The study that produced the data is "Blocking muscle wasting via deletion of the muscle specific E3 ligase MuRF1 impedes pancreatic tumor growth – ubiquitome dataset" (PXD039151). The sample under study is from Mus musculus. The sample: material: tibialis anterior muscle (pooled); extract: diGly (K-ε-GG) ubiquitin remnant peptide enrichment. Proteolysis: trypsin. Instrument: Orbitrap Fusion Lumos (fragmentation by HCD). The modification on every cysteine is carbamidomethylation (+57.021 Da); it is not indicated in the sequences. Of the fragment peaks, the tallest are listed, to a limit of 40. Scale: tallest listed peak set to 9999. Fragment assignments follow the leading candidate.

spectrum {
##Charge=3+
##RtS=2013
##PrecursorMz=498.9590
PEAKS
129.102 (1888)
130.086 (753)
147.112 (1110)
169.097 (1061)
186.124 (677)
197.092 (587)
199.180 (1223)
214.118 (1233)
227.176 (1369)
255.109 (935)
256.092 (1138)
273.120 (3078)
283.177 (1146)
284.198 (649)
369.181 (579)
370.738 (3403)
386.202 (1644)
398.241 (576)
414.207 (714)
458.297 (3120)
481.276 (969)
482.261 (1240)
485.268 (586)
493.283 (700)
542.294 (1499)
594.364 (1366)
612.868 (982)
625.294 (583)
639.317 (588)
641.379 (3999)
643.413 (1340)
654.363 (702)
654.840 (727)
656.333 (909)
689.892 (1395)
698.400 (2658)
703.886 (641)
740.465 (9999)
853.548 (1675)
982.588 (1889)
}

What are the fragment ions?
y1 at 147.112 | y4 at 458.297 | y6 at 643.413 | y7 at 740.465 | y7²⁺ at 370.738 | y8 at 853.548 | y9 at 982.588 | y10²⁺ at 612.868 | y11²⁺ at 641.379 | y12²⁺ at 698.400 | b2 at 214.118 | y1-H2O at 129.102 | y1-NH3 at 130.086 | y12-NH3²⁺ at 689.892 | b2-NH3 at 197.092 | b5-NH3 at 625.294 | a2 at 186.124 | p-NH3³⁺ at 493.283 | internal PGK at 283.177 | internal NGK(gg) at 414.207 | internal PGKPT at 481.276 | internal K(gg)EL at 485.268 | internal GK(gg)EL at 542.294 | internal PGKPTI at 594.364

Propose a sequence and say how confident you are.
VNGK(gg)ELPGKPTIK [99%]